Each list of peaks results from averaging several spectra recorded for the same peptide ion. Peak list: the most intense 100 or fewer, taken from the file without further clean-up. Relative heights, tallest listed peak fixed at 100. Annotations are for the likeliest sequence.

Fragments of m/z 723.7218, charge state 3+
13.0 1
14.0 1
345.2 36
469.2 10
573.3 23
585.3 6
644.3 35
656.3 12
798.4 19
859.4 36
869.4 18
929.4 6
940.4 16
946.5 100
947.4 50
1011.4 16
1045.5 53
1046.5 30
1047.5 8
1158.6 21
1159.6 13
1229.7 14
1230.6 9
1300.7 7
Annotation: 345.2: y3, 573.3: y5, 644.3: y6, 656.3: b6, 798.4: b8, 859.4: y8, 869.4: b9, 929.4: y9-NH3, 940.4: b10, 946.5: y9, 947.4: y9 isotope, 1011.4: b11, 1045.5: y10, 1046.5: y10 isotope, 1158.6: y11, 1159.6: y11 isotope, 1229.7: y12, 1230.6: y12 isotope, 1300.7: y13
ID: DQLADIAAAAALVSSQALDAVR (99%)
PTMs: none
Chemical formula: C92H157N27O33
Calculated monoisotopic mass: 2168.1437 Da

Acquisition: The biological material was derived from Zea mays. Precursor fragmentation: HCD. Fragment m/z values are accurate only to about 0.5.